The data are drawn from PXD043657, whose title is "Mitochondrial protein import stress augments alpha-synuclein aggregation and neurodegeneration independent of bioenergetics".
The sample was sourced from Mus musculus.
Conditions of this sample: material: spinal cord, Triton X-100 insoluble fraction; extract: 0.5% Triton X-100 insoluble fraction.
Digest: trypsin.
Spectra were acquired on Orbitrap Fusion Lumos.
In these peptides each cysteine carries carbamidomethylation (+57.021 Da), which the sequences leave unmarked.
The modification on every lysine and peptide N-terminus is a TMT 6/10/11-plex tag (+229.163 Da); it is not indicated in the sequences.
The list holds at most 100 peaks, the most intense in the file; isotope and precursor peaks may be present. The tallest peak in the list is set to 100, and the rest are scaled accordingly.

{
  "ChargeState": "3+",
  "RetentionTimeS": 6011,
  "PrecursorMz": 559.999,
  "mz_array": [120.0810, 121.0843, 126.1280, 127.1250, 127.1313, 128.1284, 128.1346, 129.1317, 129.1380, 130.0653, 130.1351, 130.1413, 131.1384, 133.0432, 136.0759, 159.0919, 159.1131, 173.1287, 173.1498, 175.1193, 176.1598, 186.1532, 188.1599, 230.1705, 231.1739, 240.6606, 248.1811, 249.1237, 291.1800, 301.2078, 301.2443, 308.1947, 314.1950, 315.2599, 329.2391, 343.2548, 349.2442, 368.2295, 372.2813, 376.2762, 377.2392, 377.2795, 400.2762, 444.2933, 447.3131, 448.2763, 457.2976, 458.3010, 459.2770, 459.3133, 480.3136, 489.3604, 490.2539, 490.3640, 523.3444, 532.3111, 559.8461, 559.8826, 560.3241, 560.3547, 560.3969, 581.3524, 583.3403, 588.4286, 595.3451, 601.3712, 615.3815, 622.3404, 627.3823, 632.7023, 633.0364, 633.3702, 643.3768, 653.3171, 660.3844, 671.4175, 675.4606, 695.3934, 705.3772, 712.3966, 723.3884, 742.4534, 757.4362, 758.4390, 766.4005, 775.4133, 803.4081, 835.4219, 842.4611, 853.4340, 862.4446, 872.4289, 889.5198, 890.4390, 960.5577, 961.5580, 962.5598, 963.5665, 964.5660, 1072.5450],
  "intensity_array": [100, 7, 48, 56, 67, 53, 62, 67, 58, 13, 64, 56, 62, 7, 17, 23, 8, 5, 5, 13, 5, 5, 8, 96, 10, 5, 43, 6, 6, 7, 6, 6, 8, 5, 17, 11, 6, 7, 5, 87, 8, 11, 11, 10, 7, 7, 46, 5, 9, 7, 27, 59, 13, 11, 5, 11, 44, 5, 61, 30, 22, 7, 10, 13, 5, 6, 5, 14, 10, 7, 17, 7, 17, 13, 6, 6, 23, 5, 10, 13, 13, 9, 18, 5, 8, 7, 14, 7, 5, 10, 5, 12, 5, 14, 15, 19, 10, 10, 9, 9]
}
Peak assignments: 376.2762: y1 +K; 489.3604: y2 +I; 588.4286: y3 +V; 675.4606: y4 +S; 329.2391: b1 +V; 457.2976: b2 +Q; 643.3768: b3 +W; 803.4081: b4 +C; 890.4390: b5 +S; 872.4289: b5-18; 1072.5450: b7-18; 301.2443: a1; 615.3815: a3; 775.4133: a4; 862.4446: a5; 133.0432: Imm-C(cam); 159.0919: Imm-W; 230.1705: tag ion; 126.1280: reporter ion; 127.1250: reporter ion; 127.1313: reporter ion; 128.1284: reporter ion; 128.1346: reporter ion; 129.1317: reporter ion; 129.1380: reporter ion; 130.1351: reporter ion; 130.1413: reporter ion; 131.1384: reporter ion; 231.1739: tag ion+i; 377.2795: y1+i; 458.3010: b2+i; 490.3640: y2+i
Leading candidate: VQWCSLSVIK 0.99
Molecular formula: C71[13C]8H130N16[15N]2O19S
Calculated mass: 1676.9689 Da
Explained intensity: 56%
Backbone bonds with an ion: 9 of 9
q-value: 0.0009
From protein: Unconventional myosin-VI (Myo6, Q64331)
Organism: Mus musculus
Precursor neutral mass: 1676.975 Da
Order not fixed by the main ion series: none